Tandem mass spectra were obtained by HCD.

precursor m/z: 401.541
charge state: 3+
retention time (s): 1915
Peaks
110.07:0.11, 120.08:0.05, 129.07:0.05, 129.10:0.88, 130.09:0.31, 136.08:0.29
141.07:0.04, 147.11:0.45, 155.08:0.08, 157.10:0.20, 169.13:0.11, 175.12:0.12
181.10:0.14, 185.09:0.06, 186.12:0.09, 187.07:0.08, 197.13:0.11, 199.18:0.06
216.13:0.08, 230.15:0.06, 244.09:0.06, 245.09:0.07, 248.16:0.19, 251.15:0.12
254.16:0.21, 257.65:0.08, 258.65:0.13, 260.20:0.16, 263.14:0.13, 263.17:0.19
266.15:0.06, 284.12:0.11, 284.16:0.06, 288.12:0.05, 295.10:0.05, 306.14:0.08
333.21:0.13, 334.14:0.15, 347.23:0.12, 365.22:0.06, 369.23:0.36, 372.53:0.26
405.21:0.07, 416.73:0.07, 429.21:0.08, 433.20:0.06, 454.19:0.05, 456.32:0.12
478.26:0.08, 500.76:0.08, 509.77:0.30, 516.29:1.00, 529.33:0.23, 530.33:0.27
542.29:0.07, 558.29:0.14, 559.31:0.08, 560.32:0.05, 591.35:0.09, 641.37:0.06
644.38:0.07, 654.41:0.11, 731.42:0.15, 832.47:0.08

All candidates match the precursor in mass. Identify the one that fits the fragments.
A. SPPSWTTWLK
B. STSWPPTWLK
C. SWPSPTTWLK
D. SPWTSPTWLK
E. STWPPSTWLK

Option D. Count of matched b and y ions: 5 for A, 4 for B, 5 for C, 9 for D and 4 for E.

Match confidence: 99%
Identified fragments:
147.11  y1
260.20  y2
644.38  y5
731.42  y6
832.47  y7
416.73  y7++
509.77  y8++
558.29  y9++
372.53  y9+++
185.09  b2
129.10  y1-H2O
130.09  y1-NH3
500.76  y8-H2O++
157.10  a2